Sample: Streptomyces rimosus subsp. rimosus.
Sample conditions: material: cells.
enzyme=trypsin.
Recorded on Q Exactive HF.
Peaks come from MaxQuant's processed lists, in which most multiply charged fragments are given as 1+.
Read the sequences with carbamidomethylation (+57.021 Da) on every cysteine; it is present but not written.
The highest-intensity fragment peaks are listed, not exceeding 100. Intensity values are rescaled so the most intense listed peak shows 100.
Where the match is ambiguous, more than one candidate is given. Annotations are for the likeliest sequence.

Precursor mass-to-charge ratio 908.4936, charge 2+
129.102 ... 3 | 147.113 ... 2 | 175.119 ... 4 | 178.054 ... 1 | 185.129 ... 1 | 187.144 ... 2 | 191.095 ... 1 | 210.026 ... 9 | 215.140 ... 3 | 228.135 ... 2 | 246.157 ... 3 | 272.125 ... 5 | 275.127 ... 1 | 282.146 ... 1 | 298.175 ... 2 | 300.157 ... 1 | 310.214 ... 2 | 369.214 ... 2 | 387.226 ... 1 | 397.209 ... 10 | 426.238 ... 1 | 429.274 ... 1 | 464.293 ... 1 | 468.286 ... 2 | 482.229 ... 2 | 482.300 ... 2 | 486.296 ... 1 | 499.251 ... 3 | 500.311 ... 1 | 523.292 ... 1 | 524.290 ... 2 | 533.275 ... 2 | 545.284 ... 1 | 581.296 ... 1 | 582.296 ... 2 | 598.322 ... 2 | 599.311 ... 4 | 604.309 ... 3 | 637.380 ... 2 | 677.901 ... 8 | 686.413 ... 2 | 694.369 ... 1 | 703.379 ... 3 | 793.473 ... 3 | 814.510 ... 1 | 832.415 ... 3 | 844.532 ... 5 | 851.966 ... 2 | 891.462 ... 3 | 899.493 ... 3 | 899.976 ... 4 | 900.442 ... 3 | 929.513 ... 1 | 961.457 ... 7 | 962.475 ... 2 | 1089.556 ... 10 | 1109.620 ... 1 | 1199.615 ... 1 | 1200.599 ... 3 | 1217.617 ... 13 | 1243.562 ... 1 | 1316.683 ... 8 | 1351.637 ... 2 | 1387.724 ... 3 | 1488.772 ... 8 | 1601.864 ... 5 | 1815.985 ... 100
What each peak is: 175.119 [y1] | 246.157 [y2] | 533.275 [y5] | 604.309 [y6] | 703.379 [y7] | 832.415 [y8] | 961.457 [y9] | 1089.556 [y10] | 545.284 [y10²⁺] | 1217.617 [y11] | 1316.683 [y12] | 1387.724 [y13] | 694.369 [y13²⁺] | 1488.772 [y14] | 1601.864 [y15] | 851.966 [y16²⁺] | 215.140 [b2] | 429.274 [b4] | 500.311 [b5] | 1199.615 [y11-H2O] | 1200.599 [y11-NH3] | 310.214 [b3-H2O] | 482.300 [b5-H2O] | 187.144 [a2] | 899.493 [p-H2O²⁺] | 899.976 [p-NH3²⁺] | 1815.985 [p] | 228.135 [int(VAG)] | 282.146 [int(EVA-H2O)] | 300.157 [int(EVA)] | 387.226 [int(TLTA)]
Top candidate: LTLTAVQKEEVAGTEAR 99%
PTMs: none | Calculated mass: 1814.9738 Da | Precursor mass error: -0.6 ppm | Matched intensity: 69% | Cleavages seen: 14 of 16 | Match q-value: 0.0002 | Order not shown by the fragments: G13-E15